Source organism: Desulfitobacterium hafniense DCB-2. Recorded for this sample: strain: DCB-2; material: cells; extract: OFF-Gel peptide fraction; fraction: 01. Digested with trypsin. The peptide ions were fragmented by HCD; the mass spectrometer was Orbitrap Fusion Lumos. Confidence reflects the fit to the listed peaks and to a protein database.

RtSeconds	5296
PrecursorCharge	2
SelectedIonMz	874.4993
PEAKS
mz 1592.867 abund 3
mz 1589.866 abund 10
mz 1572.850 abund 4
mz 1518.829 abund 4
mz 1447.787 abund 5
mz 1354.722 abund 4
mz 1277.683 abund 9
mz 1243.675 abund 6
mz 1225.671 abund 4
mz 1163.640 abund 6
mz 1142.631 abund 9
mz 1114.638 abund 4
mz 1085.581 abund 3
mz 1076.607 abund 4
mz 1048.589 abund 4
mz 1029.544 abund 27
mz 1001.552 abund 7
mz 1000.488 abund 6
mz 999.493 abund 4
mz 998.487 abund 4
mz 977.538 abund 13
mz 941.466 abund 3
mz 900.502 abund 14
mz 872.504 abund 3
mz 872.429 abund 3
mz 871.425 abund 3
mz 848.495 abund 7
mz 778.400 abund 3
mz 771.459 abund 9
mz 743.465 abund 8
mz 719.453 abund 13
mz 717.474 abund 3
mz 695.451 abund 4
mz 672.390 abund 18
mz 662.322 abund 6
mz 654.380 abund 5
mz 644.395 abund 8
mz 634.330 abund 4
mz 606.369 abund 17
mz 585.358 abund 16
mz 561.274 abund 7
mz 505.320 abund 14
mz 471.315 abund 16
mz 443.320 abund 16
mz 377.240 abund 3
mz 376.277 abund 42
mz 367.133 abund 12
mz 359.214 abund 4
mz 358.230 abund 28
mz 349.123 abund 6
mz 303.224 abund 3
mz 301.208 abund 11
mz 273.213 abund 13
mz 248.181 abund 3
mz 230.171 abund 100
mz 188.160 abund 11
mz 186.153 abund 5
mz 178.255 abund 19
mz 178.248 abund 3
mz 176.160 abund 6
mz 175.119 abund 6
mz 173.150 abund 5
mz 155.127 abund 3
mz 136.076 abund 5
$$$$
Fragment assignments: y1 = 376.277 | y2 = 505.320 | y3 = 606.369 | y4 = 719.453 | y5 = 848.495 | y6 = 977.538 | y7 = 1076.607 | y8 = 1163.640 | y9 = 1277.683 | y11 = 1447.787 | b1 = 301.208 | b2 = 358.230 | b3 = 471.315 | b4 = 585.358 | b5 = 672.390 | b6 = 771.459 | b7 = 900.502 | b8 = 1029.544 | b9 = 1142.631 | b10 = 1243.675 | b5-H2O = 654.380 | b10-H2O = 1225.671 | b11-H2O = 1354.722 | a1 = 273.213 | a3 = 443.320 | a5 = 644.395 | a6 = 743.465 | a7 = 872.504 | a8 = 1001.552 | a9 = 1114.638 | cleaved tag = 230.171
Sequence: [+229.1629]-AGINSVEELTQ[+0.9840]K[+229.1629] (0.99)
Modifications: a TMT 6/10/11-plex tag on the N-terminus, deamidation on Q11 and a TMT 6/10/11-plex tag on K12 | Elemental formula: C70[13C]8H132N16[15N]2O26 | Precursor mass error: +4.1 ppm | Bonds covered: 11 of 11 | Protein match: DNA-directed RNA polymerase subunit alpha (rpoA, B8G1Z4) | Position in protein: 269-280 | Measured neutral mass: 1746.984 Da | Order taken from the database: none